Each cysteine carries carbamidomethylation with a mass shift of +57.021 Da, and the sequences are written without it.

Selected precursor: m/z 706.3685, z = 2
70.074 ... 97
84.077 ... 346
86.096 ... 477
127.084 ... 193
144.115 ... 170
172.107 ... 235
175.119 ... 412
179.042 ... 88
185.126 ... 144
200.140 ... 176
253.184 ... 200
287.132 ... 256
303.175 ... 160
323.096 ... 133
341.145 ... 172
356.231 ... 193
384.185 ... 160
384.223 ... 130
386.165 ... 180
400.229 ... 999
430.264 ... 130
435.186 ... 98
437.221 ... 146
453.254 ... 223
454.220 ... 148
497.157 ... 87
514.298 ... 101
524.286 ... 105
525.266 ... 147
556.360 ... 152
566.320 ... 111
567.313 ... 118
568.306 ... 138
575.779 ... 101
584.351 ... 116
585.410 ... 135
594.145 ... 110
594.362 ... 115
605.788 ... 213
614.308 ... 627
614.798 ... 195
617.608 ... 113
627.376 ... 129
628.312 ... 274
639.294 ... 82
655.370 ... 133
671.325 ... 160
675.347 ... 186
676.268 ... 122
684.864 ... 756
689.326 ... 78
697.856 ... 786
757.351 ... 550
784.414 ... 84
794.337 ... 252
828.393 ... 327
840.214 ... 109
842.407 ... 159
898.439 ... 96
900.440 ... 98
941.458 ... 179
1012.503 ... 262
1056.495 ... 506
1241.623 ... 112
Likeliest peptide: IAK(carb)DLAENNPGAR (prob. 0.90)
Precursor mass error: +0.6 ppm | Matched intensity: 51% | Precursor neutral mass: 1410.722 Da
Assigned peaks:
m/z 86.10: Imm-L/I
m/z 175.12: y1
m/z 185.13: b2
m/z 287.13: int. K(carb)D
m/z 303.18: y3
m/z 356.23: b3
m/z 400.23: y4
m/z 453.25: b4-H2O
m/z 566.32: b5-H2O
m/z 567.31: b5-NH3
m/z 584.35: b5
m/z 605.79: y11-NH3++
m/z 614.31: y11++
m/z 627.38: a6
m/z 628.31: y6
m/z 655.37: b6
m/z 697.86: precursor-NH3++
m/z 757.35: y7
m/z 784.41: b7
m/z 828.39: y8
m/z 1012.50: b9
m/z 1056.50: y10

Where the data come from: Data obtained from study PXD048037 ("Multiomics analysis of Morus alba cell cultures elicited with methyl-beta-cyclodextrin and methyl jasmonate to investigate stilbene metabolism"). Sampled organism(s): Morus alba. Experimental condition: material: suspension culture cells; extract: total protein, phenol extraction, tryptic digest. Cleavage enzyme: trypsin. Run on 6550 iFunnel Q-TOF LC/MS, fragmented with CID.